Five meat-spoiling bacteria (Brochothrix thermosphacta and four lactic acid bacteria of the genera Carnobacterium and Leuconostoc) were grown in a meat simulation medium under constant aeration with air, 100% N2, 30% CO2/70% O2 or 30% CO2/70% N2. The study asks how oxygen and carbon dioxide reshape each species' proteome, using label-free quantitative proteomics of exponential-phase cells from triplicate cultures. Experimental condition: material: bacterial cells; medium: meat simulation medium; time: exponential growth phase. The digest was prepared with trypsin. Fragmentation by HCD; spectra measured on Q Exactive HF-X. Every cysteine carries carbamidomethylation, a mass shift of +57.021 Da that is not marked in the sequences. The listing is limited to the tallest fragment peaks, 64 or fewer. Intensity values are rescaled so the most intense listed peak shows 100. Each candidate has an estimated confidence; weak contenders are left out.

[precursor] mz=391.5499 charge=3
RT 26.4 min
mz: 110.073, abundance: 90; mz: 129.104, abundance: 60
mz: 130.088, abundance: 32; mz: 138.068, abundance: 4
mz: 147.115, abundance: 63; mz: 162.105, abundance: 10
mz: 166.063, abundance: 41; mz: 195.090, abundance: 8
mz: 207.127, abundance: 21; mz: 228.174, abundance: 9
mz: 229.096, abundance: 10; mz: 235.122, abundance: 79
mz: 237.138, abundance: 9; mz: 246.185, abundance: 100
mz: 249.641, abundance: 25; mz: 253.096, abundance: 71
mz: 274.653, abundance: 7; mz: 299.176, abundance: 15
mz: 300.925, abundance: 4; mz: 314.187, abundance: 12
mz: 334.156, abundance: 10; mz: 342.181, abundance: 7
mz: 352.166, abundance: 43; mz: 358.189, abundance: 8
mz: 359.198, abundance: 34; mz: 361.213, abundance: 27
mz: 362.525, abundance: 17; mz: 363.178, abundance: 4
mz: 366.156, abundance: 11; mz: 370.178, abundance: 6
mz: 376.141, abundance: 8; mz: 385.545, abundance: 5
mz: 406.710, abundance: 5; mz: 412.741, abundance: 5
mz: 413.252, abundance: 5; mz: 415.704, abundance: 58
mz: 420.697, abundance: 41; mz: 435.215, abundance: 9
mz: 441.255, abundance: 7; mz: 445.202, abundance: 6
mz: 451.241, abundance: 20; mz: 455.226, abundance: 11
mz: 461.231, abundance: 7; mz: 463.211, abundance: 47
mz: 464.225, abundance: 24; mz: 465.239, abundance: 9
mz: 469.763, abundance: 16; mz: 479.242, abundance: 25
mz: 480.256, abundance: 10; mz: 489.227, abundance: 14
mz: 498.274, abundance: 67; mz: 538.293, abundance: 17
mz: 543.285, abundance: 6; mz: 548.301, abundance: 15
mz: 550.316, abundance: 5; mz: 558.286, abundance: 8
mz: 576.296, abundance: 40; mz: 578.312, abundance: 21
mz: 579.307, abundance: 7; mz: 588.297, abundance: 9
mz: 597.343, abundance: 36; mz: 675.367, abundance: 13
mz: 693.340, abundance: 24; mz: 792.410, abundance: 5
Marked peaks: 246.185 = y2, 147.115 = y1, 129.104 = y1-H2O, 130.088 = y1-NH3, 361.213 = y3, 464.225 = b7^2, 314.187 = a3, 455.226 = b7-H2O^2, 228.174 = y2-H2O, 342.181 = b3, 385.545 = prec-H2O^3, 406.710 = b6^2
Candidate peptides: {"NINWQRDVK": 0.95}
PTMs: none
Monoisotopic mass: 1171.6098 Da
Intensity explained: 25%
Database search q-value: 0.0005
Measured neutral mass: 1171.628 Da
Order not fixed by the main ion series: N1-N3, W4-R6